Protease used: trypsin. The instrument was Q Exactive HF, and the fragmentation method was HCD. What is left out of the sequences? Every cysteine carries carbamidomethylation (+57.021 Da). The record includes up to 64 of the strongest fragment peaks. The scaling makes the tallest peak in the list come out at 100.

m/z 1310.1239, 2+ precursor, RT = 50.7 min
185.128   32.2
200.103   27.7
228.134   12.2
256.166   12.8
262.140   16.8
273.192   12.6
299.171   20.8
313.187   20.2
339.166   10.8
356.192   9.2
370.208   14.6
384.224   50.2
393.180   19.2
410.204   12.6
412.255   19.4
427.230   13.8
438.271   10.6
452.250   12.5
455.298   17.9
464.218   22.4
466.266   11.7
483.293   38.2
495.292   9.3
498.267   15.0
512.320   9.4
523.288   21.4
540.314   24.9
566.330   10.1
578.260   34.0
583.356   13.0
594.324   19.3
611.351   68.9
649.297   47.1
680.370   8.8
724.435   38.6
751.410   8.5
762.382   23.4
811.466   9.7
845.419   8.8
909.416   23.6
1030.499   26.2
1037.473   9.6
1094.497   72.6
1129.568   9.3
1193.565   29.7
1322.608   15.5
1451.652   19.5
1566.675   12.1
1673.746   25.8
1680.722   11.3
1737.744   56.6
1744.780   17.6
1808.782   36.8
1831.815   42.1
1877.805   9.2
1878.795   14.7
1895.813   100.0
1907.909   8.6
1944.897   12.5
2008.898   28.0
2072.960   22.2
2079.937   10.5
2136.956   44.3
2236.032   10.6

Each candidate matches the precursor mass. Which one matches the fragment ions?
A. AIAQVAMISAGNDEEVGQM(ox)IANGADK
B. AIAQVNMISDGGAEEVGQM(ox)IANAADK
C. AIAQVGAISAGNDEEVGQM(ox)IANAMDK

Option C. Series b and y, matched ions: 7 for A, 7 for B and 29 for C.

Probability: 99%
Identified fragments:
  185.128 b2
  200.103 internal-AQ
  228.134 internal-QV
  256.166 b3
  262.140 y2
  299.171 internal-AQV
  313.187 internal-IAQ
  356.192 internal-AQVG
  370.208 internal-IANA
  384.224 b4
  393.180 y3
  412.255 internal-IAQV
  455.298 a5
  464.218 y4
  466.266 b5-NH3
  483.293 b5
  512.320 a6
  523.288 b6-NH3
  540.314 b6
  578.260 y5
  583.356 a7
  594.324 b7-NH3
  611.351 b7
  649.297 y6
  724.435 b8
  762.382 y7
  811.466 b9
  845.419 y8-CH4SO
  909.416 y8
  1030.499 y10-CH4SO
  1037.473 y9
  1094.497 y10
  1129.568 y11-CH4SO
  1193.565 y11
  1322.608 y12
  1451.652 y13
  1566.675 y14
  1673.746 y16-CH4SO
  1680.722 y15
  1737.744 y16
  1744.780 y17-CH4SO
  1808.782 y17
  1831.815 y18-CH4SO
  1877.805 y18-H2O
  1878.795 y18-NH3
  1895.813 y18
  1944.897 y19-CH4SO
  2008.898 y19
  2072.960 y21-CH4SO
  2079.937 y20
  2136.956 y21
  2236.032 y22